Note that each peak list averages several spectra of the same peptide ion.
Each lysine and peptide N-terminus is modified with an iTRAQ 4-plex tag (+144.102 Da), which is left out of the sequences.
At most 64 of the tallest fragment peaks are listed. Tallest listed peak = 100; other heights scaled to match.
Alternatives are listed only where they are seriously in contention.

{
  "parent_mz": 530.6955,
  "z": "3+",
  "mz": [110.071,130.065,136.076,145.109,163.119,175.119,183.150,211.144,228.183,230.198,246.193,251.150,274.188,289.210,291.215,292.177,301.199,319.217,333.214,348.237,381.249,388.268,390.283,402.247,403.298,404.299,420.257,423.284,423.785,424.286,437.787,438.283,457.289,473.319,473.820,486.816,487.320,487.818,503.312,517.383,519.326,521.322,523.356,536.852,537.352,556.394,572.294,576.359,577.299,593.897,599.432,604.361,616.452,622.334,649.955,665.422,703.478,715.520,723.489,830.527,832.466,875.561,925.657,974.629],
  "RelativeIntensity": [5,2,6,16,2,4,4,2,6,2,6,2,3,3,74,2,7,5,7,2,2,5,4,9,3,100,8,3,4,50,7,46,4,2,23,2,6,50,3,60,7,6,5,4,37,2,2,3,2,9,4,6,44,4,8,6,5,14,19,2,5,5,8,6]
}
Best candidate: FTKPIVVLLK (99%)
PTMs: only the fixed ones; Chemical formula: C70[13C]9H136N15[15N]3O15; Calculated monoisotopic mass: 1589.0646 Da; Order not fixed by the main ion series: P4-I5
Annotation: 145.109 is tag ion; 183.150 is PI-CO internal; 211.144 is PI internal; 274.188 is y1-NH3; 291.215 is y1; 292.177 is b1; 333.214 is b3^2; 404.299 is y2; 438.283 is b5^2; 487.818 is b6^2; 517.383 is y3; 537.352 is b7^2; 593.897 is b8^2; 599.432 is y8^2; 616.452 is y4; 649.955 is y9^2; 665.422 is b3; 715.520 is y5; 875.561 is b5; 925.657 is y7; 974.629 is b6

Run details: Taxonomy: Plasmodium falciparum. Peptide fragmentation: HCD.